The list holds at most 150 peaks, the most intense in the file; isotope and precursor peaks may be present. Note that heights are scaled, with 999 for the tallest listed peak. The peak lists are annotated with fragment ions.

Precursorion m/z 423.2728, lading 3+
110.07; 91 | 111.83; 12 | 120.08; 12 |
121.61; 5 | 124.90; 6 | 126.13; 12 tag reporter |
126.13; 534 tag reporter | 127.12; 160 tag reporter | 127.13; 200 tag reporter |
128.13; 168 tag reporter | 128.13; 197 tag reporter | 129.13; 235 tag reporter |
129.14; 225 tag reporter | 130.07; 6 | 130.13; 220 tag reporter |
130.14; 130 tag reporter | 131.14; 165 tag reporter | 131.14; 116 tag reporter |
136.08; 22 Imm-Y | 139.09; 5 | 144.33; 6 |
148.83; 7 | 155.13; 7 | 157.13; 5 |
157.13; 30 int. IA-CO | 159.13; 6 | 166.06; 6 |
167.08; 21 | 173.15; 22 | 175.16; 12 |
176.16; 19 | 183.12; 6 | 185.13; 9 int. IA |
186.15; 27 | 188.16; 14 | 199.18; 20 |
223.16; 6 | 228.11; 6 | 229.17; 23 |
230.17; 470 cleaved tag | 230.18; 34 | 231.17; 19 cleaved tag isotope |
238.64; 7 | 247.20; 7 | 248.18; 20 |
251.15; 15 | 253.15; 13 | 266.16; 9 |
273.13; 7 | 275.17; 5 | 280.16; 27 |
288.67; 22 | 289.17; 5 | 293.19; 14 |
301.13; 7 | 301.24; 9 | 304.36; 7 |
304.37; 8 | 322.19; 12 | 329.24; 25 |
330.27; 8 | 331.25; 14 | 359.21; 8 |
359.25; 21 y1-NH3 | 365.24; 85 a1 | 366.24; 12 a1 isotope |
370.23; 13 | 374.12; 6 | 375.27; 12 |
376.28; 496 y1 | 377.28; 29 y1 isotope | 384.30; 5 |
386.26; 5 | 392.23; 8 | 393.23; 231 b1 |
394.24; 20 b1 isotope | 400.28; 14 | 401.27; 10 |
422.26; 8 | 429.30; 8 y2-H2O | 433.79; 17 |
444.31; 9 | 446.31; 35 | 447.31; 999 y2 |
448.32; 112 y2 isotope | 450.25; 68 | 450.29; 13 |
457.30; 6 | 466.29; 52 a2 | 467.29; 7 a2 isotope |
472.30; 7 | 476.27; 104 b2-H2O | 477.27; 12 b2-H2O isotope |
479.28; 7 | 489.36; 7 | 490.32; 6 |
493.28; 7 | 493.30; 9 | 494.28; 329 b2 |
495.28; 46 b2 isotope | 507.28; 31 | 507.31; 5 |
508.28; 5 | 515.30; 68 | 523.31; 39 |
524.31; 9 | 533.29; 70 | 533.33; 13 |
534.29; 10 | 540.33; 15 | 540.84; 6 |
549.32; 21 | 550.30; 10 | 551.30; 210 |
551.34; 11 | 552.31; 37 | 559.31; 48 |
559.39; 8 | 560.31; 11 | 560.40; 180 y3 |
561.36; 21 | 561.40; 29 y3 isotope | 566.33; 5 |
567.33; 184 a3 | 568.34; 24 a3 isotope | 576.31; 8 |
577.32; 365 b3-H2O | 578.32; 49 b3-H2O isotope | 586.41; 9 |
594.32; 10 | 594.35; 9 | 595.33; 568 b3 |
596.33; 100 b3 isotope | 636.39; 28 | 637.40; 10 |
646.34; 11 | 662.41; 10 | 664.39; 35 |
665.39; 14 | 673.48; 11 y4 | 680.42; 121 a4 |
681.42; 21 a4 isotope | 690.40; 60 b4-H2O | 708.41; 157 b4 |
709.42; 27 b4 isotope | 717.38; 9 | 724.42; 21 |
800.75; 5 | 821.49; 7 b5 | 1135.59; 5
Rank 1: [TMT6plex]-YTTLIAK[TMT6plex]
Confidence in the match: 99%
Could also be: none found
Mods: a TMT 6/10/11-plex tag on the N-terminus and a TMT 6/10/11-plex tag on K7
Chemical formula: C54[13C]8H104N10[15N]2O15
Precursor error: +1.0 ppm
Intensity explained: 81%
Backbone bonds with an ion: 6 of 6
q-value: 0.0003
Protein's organism: Homo sapiens
Neutral mass: 1266.797 Da

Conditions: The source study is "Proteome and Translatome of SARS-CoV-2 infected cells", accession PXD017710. Species of origin: Homo sapiens. Experimental condition: run type: fraction series; material: cells; fraction: 6. For digestion, trypsin was used. Instrument: Q Exactive HF, HCD.